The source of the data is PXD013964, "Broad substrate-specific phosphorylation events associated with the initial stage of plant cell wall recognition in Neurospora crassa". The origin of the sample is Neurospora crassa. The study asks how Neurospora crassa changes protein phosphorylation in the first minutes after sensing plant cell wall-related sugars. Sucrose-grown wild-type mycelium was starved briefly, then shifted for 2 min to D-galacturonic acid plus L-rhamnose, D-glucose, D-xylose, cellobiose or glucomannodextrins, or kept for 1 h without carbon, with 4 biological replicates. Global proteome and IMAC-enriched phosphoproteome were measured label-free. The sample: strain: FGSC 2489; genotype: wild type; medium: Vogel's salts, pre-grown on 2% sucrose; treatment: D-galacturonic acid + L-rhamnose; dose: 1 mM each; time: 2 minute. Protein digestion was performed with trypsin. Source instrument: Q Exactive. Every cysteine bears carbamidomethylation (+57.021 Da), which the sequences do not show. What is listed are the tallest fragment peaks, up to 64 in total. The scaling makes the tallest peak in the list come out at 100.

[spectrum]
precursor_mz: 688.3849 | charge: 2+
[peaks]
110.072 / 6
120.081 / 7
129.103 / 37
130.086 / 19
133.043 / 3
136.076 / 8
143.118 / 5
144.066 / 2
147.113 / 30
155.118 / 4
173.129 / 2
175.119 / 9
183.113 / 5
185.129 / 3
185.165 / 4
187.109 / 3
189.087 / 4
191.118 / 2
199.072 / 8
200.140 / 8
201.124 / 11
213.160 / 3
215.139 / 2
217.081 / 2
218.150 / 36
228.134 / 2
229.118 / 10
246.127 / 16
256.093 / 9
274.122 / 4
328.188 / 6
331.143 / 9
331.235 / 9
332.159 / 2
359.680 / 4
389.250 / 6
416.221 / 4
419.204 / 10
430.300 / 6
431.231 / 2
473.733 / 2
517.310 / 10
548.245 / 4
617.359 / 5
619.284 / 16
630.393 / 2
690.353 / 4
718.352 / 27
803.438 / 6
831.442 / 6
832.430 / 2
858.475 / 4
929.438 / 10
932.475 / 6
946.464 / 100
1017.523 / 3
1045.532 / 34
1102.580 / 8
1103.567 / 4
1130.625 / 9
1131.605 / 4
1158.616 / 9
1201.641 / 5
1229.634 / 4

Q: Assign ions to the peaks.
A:
147.113 → y(1)
218.150 → y(2)
331.235 → y(3)
430.300 → y(4)
419.204 → b(3)
548.245 → b(4)
619.284 → b(5)
718.352 → b(6)
359.680 → b(6) 2+
831.442 → b(7)
416.221 → b(7) 2+
946.464 → b(8)
473.733 → b(8) 2+
1045.532 → b(9)
1158.616 → b(10)
129.103 → y(1)-H2O
130.086 → y(1)-NH3
200.140 → y(2)-H2O
201.124 → y(2)-NH3
1201.641 → y(11)-H2O
929.438 → b(8)-NH3
690.353 → a(6)
803.438 → a(7)
1130.625 → a(10)
185.129 → internal-IA
185.165 → internal-VL-CO
213.160 → internal-VL
229.118 → internal-LD
328.188 → internal-VLD
120.081 → imm. F

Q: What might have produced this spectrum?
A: RFDEAVLDVIAK [secure]

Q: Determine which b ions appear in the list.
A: b3, b4, b5, b6, b7, b8, b9 and b10.